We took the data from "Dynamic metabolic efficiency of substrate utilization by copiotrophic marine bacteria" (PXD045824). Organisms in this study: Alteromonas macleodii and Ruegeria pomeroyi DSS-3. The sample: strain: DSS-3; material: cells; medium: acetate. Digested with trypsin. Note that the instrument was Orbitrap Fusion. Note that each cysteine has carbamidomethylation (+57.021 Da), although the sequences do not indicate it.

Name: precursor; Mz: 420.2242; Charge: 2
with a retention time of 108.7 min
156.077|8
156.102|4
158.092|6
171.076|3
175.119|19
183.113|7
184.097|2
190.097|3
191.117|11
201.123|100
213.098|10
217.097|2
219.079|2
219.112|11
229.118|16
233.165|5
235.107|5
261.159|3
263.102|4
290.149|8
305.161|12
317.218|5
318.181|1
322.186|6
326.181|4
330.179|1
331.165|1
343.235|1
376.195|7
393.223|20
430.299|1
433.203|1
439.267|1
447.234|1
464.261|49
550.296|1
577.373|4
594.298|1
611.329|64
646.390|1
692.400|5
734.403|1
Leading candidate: DLFAAFR - 99%
Elemental formula: C40H58N10O10; Mass error: +0.1 ppm; Cleavages seen: 5 of 6; Taxon: Ruegeria pomeroyi; Precursor neutral mass: 838.434 Da; Order taken from the database: D1-L2
Fragment assignments: a2 201.123, y5 611.329, y4 464.261, y3 393.223, y1 175.119, b2 229.118, y2-17 305.161, int(FA-28) 191.117, int(FA) 219.112, int(FAA) 290.149, y3-17 376.195, y2 322.186, y1-17 158.092, int(LF-28) 233.165, int(LF) 261.159, y4-17 447.234, y5-17 594.298